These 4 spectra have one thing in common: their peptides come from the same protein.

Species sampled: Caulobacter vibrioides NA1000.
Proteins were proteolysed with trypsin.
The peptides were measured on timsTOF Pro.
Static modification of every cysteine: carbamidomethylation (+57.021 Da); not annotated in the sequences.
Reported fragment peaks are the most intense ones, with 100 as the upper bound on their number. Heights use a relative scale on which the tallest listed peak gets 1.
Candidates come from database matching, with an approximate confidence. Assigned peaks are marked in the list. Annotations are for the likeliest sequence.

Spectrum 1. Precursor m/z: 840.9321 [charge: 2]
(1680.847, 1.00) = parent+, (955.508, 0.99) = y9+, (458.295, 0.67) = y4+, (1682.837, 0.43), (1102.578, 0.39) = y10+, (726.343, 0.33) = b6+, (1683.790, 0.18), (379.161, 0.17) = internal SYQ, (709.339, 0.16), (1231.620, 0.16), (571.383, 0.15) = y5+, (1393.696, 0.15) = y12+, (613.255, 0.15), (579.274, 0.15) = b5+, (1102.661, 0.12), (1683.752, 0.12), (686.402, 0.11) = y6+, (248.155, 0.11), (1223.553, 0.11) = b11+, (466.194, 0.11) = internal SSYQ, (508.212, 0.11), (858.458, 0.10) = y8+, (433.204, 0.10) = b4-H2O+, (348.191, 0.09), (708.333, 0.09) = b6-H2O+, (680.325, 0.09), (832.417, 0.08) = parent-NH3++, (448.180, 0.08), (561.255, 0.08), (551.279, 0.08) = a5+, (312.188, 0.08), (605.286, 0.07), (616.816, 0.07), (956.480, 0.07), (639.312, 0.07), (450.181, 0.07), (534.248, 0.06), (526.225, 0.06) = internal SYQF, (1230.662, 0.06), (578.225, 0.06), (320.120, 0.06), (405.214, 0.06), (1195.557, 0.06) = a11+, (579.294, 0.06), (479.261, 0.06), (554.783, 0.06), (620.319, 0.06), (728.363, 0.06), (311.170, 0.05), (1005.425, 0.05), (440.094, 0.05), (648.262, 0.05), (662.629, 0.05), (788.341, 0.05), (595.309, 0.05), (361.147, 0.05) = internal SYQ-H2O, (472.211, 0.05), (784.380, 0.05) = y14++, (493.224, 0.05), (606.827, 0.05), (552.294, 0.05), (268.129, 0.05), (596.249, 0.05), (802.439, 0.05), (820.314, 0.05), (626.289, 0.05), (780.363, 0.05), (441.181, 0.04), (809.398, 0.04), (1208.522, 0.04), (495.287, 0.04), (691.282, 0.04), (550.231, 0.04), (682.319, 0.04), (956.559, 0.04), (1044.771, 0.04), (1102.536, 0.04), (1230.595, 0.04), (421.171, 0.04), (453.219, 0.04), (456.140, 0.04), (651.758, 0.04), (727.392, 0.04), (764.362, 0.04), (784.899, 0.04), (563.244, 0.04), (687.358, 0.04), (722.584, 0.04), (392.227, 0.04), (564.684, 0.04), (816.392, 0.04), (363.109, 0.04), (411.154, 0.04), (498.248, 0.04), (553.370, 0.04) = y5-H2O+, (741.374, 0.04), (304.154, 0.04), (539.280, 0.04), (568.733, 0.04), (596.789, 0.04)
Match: LSSYQFPGDDIPITK
Match probability: 99%

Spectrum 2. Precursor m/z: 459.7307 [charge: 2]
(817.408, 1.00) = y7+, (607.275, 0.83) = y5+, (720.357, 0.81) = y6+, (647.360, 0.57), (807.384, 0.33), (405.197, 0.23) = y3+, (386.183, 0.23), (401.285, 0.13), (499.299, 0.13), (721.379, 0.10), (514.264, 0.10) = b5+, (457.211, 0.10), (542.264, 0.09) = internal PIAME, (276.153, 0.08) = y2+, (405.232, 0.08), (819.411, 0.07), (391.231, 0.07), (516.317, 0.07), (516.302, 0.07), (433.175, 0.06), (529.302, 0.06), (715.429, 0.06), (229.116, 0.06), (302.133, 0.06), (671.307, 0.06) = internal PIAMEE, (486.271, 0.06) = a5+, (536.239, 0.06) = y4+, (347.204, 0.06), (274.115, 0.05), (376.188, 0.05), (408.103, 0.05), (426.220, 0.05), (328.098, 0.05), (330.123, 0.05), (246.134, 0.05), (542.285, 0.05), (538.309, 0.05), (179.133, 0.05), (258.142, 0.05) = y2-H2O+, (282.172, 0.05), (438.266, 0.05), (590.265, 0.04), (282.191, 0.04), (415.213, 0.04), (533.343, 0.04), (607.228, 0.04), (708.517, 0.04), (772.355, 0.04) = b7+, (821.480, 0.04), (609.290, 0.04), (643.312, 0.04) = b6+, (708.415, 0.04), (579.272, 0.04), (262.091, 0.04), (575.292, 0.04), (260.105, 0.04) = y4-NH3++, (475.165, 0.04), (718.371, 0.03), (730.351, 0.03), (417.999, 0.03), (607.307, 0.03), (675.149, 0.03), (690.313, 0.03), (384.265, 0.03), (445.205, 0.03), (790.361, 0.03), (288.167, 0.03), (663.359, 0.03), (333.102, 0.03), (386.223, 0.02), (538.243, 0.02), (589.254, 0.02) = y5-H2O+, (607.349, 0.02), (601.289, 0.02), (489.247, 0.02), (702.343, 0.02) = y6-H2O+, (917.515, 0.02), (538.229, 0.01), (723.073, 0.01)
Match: TPIAMEEK
Match probability: 99%

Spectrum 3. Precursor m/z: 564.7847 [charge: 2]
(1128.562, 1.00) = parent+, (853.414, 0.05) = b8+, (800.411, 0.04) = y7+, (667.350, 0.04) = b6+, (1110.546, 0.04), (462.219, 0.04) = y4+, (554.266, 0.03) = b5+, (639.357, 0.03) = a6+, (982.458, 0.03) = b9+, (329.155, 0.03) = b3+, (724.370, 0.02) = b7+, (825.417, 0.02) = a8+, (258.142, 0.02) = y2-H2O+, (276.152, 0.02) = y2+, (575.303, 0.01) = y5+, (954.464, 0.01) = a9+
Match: GRDPQIGEEK
Match probability: 99%

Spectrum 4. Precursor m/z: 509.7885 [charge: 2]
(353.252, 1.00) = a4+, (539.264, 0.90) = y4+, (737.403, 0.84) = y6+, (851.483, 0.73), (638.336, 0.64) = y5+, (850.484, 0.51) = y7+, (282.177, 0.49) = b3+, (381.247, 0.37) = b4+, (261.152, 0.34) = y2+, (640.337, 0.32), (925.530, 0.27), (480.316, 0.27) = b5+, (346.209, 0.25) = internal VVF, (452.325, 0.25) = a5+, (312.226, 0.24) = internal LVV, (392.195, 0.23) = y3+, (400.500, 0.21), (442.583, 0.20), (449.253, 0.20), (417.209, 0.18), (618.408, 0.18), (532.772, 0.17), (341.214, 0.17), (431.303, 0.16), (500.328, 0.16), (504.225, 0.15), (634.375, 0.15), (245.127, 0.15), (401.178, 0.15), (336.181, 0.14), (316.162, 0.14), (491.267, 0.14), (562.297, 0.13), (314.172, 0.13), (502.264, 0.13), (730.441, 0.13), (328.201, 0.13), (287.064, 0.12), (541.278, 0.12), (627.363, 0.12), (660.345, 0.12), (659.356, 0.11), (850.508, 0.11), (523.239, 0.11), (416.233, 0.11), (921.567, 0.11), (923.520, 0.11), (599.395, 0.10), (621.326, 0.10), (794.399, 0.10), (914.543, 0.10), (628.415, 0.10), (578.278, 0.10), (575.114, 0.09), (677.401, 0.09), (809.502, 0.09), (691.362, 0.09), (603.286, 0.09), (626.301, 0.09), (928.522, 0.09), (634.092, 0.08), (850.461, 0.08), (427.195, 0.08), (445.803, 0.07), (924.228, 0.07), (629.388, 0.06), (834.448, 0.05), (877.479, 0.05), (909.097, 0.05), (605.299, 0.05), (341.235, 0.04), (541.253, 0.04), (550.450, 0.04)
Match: PALVVFMNK
Match probability: 99%

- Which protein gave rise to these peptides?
  Elongation factor Tu (tufA, Q99QM0).

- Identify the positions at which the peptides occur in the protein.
  PALVVFMNK (129-137), LSSYQFPGDDIPITK (158-172), GRDPQIGEEK (181-190), TPIAMEEK (367-374).

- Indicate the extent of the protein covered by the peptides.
  42 of 396 residues covered (11%).